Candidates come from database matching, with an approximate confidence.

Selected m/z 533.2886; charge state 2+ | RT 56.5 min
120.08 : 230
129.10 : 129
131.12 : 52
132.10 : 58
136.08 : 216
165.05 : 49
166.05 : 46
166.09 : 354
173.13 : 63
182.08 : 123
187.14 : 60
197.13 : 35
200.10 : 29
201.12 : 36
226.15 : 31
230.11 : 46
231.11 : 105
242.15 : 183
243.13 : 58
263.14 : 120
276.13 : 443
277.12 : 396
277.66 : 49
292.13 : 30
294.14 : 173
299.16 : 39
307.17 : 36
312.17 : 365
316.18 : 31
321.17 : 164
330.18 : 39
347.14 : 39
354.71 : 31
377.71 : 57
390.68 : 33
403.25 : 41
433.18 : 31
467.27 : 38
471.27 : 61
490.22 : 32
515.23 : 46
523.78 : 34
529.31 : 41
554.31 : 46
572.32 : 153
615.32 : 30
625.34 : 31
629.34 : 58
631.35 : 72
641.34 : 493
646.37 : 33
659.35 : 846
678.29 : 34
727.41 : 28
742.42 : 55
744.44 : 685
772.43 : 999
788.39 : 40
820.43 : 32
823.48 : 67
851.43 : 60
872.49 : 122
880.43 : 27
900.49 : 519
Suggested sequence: RVTNTSIQF (prob. 0.99)
PTMs: none
Elemental formula: C46H76N14O15
Precursor mass error: +1.1 ppm
Explained intensity: 71%
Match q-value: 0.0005
Observed mass: 1064.563 Da
Peak labels: 772.43 is b7+, 659.35 is b6+, 744.44 is a7+, 900.49 is b8+, 641.34 is b6-H2O+, 276.13 is y2-H2O+, 277.12 is y2-NH3+, 166.09 is y1+, 120.08 is imm(F), 242.15 is internal IQ, 294.14 is y2+, 321.17 is b6-H2O++, 572.32 is b5+, 872.49 is a8+, 631.35 is a6+, 173.13 is internal VT-CO, 471.27 is b4+, 377.71 is b7-H2O++, 277.66 is b5-H2O++, 554.31 is b5-H2O+, 330.18 is b6++, 201.12 is internal VT

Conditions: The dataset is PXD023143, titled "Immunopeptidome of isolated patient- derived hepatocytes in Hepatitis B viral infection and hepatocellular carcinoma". Sample from Homo sapiens. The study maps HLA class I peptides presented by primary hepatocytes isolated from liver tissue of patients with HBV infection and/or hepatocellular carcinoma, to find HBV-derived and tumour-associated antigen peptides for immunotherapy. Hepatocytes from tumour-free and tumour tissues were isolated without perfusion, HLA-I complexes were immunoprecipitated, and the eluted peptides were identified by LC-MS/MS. Experimental condition: extract: HLA-I bound peptides (immunoprecipitation). Undigested sample; no protease applied. Setup: Orbitrap Fusion Lumos, HCD.